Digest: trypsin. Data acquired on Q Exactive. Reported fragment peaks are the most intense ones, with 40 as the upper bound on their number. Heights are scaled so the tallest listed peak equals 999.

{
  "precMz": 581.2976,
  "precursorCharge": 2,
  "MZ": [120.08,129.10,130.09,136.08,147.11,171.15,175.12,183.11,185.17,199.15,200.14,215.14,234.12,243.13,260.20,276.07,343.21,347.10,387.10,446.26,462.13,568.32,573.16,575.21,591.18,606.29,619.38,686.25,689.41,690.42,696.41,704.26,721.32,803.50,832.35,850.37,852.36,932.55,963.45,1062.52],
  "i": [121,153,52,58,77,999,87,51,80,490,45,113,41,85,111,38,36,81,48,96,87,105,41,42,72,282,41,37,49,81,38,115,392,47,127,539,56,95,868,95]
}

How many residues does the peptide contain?
The peptide is 10 residues long.

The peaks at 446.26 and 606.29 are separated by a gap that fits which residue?
Gap of 160.03 observed, consistent with residue mass 160.03 for cysteine (C) with carbamidomethylation.

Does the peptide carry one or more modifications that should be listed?
Yes, it has carbamidomethylation on C6.

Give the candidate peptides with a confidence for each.
VVIEDC[Carbamidomethyl]GELK
Confidence: very high
Alternative assignments: nothing close

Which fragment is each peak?
y1 at 147.11, y2 at 260.20, y4 at 446.26, y5 at 606.29, y6 at 721.32, y7 at 850.37, y8 at 963.45, y9 at 1062.52, b2 at 199.15, y1-H2O at 129.10, y1-NH3 at 130.09, y7-H2O at 832.35, a2 at 171.15, int. IE-CO at 215.14, int. IE at 243.13, int. DC[Carbamidomethyl] at 276.07, int. C[Carbamidomethyl]GE at 347.10, int. EDC[Carbamidomethyl]G at 462.13

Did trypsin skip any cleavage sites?
No.

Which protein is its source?
Peptidyl-prolyl cis-trans isomerase CYP19-3 (CYP19-3, Q38867), residues 163 to 172.

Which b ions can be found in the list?
b2.

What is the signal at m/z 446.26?
At m/z 446.26: y4, corresponding to the last 4 residues (GELK), charge 1+.